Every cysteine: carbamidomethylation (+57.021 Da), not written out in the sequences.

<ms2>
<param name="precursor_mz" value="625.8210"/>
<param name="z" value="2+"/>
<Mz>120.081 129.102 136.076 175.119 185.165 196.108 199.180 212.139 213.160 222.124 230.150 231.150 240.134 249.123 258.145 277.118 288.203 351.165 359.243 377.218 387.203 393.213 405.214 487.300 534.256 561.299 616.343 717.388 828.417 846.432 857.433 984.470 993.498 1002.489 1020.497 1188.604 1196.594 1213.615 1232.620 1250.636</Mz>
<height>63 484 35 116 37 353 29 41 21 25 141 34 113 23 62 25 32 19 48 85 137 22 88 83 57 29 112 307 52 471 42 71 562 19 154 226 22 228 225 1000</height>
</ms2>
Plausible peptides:
- [+27.9949]-TKFETEQALR (moderate)
- T[+27.9949]KFETEQALR (very low)
Same sequence; the site is what is uncertain.
Precursor neutral mass: 1249.627 Da
What each peak is (first sequence): {"120.081": "immonium F", "175.119": "y1", "230.150": "a2", "240.134": "b2-H2O", "249.123": "int FE-CO", "258.145": "b2", "277.118": "int FE", "288.203": "y2", "359.243": "y3", "377.218": "a3", "387.203": "b3-H2O", "405.214": "b3", "487.300": "y4", "534.256": "b4", "561.299": "y9^2", "616.343": "y5", "717.388": "y6", "828.417": "y7-H2O", "846.432": "y7", "993.498": "y8", "1250.636": "precursor"}

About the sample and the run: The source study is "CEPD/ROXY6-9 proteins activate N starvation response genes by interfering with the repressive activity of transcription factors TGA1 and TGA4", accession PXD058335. In terms of species, the sample is from Arabidopsis thaliana. Conditions of this sample: strain: Col-0; material: root; treatment: biotin 150 µM, 1 h; extract: streptavidin pull-down of biotinylated proteins. The proteins were cleaved with trypsin. The mass spectrometer used for acquisition was Q Exactive HF. Where isotope peaks gave a fragment's charge, it was converted to its singly charged m/z.